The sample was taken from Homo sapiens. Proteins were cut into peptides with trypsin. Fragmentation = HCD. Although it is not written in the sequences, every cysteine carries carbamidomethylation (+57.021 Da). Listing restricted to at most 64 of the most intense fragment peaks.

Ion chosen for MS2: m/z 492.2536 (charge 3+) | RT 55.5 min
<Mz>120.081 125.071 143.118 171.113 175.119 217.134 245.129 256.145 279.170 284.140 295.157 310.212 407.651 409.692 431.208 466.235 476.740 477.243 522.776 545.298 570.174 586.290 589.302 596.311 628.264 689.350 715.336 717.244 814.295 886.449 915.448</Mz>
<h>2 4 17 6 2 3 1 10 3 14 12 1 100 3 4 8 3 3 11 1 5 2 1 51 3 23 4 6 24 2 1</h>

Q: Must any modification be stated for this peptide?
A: Negative.

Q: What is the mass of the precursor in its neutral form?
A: With 1.00728 as the proton mass, (m/z − 1.00728) × 3 = 1473.739 Da.

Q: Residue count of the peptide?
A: The peptide has 12 residues.

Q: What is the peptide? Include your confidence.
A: PWFLLGGDERER
Estimated confidence: 0.99

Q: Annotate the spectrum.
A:
* 120.081 = imm(F)
* 143.118 = internal LG-CO
* 171.113 = internal LG
* 175.119 = y1
* 256.145 = a2
* 284.140 = b2
* 295.157 = y4++
* 409.692 = y7++
* 431.208 = b3
* 466.235 = y8++
* 522.776 = y9++
* 589.302 = y4
* 596.311 = y10++
* 689.350 = y11++
* 886.449 = b8

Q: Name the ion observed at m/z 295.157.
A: The annotation at m/z 295.157 is y4++, which stands for the last 4 residues (ERER), charge 2+.

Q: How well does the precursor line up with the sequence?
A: +1.7 ppm, based on a calculated m/z of 492.2528.

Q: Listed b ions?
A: b2, b3 and b8.